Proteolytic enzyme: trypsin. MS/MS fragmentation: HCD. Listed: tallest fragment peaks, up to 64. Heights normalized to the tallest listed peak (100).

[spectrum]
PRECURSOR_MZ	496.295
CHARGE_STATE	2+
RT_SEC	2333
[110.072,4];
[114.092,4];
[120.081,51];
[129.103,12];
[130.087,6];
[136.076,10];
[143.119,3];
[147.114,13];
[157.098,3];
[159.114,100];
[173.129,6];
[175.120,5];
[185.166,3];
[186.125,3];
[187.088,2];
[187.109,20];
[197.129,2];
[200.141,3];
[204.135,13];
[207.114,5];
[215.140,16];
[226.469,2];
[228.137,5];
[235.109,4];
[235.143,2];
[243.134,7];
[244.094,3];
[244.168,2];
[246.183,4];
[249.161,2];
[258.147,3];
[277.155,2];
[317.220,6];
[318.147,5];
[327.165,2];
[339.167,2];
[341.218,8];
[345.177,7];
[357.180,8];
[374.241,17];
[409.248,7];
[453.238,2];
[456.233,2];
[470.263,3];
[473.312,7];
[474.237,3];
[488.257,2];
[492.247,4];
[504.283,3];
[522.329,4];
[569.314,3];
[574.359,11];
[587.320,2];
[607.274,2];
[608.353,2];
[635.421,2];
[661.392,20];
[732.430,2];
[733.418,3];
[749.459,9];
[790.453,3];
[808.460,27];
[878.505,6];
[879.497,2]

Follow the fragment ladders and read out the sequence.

At charge 2+, a precursor m/z of 496.295 gives a neutral mass of 990.575 Da.

y ions: C-terminus first, starting mass water plus a proton (19.018):
y1 147.114: +128.096 = K
y2 246.183: +99.069 = V
y3 409.248: +163.065 = Y
y4 522.329: +113.081 = L/I
y5 635.421: +113.092 = L/I
y6 749.459: +114.038 = N
y7 878.505: +129.046 = E
Last y ion to MH+: 113.08 = L/I

From a start of one proton (1.007), the b ions read from the N-terminal end:
b2 243.134: +242.127 = a gap that could be E + L/I, or K + N
b3 357.180: +114.046 = N
b4 470.263: +113.083 = L/I

Match: IENLLYVK, calculated mass 990.575 Da. The steps do not tell L from I, so the letters chosen there are not shown by the ladders.

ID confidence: 99%
Fragment ions: 215.14 = a2 | 147.11 = y1 | 129.10 = y1-H2O | 136.08 = imm. Y | 749.46 = y6 | 357.18 = b3 | 409.25 = y3 | 243.13 = b2 | 878.51 = y7 | 130.09 = y1-NH3 | 246.18 = y2 | 522.33 = y4 | 470.26 = b4 | 339.17 = b3-H2O | 635.42 = y5 | 453.24 = b4-NH3 | 732.43 = y6-NH3